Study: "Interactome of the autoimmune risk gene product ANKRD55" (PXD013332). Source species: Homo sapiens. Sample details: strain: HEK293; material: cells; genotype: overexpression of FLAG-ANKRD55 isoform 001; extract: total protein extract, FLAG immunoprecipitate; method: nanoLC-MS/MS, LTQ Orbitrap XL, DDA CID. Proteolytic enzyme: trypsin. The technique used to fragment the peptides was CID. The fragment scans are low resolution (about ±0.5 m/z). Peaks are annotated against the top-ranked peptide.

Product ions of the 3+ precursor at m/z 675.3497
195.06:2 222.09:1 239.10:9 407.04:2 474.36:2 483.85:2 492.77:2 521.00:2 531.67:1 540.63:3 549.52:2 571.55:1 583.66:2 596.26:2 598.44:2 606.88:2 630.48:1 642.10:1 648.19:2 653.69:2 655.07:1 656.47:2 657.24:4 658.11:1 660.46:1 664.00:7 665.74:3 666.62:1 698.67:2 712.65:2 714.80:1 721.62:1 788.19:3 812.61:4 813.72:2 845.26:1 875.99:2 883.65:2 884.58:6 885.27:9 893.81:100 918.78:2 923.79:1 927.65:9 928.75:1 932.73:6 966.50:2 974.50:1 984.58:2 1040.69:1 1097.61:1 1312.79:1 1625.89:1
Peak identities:
y7	812.61
y12 2+	657.24
b9	984.58
b9 2+	492.77
y7 isotope	813.72
Best candidate: M(+15.99)QLHGEGSQDLSTKVHIK (confidence 60%)